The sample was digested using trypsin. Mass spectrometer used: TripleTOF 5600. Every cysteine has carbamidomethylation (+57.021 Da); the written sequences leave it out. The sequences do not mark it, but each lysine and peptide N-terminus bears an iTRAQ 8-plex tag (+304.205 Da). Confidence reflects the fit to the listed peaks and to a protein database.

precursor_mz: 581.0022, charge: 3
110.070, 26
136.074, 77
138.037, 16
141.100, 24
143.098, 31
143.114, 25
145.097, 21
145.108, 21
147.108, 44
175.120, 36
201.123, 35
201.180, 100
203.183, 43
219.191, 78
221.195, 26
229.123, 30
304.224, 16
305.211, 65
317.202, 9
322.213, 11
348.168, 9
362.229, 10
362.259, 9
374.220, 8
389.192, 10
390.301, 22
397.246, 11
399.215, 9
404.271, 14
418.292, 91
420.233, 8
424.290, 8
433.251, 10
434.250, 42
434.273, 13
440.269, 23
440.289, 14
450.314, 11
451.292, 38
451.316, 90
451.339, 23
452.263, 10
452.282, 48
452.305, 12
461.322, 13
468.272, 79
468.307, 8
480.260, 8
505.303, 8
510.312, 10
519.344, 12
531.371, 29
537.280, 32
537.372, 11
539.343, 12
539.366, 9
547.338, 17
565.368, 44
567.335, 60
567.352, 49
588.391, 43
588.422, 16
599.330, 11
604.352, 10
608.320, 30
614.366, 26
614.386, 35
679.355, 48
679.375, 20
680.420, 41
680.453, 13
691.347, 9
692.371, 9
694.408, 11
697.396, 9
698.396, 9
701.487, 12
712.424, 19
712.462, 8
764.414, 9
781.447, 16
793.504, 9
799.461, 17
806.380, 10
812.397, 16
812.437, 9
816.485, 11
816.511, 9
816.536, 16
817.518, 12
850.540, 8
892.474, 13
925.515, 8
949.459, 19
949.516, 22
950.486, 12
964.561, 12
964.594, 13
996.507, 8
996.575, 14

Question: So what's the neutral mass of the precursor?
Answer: The neutral mass is 1739.985 Da, from (m/z − 1.00728) × 3.

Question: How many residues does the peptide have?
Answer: It contains 10 residues.

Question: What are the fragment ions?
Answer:
m/z 451.316: y1 +K
m/z 614.386: y2 +Y
m/z 452.282: b1 +F
m/z 565.368: b2 +L
m/z 712.424: b3 +F
m/z 799.461: b4 +S
m/z 925.515: y6-NH3
m/z 781.447: b4-H2O
m/z 424.290: a1
m/z 537.372: a2
m/z 136.074: imm Y
m/z 305.211: tag ion

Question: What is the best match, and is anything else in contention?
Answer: FLFSAGSIYK [90%]

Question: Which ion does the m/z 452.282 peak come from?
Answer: The signal at m/z 452.282 is annotated b1: the first residue (F), charge 1+.

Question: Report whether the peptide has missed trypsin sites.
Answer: Missed cleavages: none.

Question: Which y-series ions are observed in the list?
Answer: y1 and y2.